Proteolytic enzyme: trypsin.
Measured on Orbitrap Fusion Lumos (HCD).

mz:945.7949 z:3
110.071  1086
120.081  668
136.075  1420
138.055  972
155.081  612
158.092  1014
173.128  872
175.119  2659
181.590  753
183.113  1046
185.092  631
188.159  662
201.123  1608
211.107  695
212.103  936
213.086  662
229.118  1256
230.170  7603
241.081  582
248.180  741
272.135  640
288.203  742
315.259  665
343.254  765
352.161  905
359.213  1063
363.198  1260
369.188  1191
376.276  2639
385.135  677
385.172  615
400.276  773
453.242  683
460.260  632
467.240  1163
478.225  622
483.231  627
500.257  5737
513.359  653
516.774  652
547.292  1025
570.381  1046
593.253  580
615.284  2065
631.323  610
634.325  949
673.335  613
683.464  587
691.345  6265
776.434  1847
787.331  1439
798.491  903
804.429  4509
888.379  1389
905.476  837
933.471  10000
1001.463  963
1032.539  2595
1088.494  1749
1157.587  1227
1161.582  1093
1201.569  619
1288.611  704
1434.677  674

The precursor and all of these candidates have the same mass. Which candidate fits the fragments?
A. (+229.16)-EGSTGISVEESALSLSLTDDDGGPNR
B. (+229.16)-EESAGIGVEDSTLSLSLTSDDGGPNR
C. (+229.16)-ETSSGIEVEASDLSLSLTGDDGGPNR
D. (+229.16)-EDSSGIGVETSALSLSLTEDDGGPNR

The answer is C, (+229.16)-ETSSGIEVEASDLSLSLTGDDGGPNR. Matched ions (b and y): 4 for A, 4 for B, 19 for C and 4 for D.

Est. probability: 99%
Labelled peaks:
155.08,GP internal
158.09,y1-NH3
173.13,LS-CO internal
175.12,y1
183.11,LS-H2O internal
201.12,LS internal
211.11,EV-H2O internal
212.10,PN internal
229.12,EV internal
230.17,whole tag
272.14,y2-NH3
359.21,b1
369.19,y3-NH3
460.26,b2
483.23,y5-NH3
500.26,y5
547.29,b3
615.28,y6
634.33,b4
673.34,b5-H2O
691.35,b5
776.43,a6
787.33,y8
804.43,b6
888.38,y9
905.48,a7
933.47,b7
1001.46,y10
1032.54,b8
1088.49,y11
1161.58,b9
1201.57,y12
1288.61,y13
1434.68,b12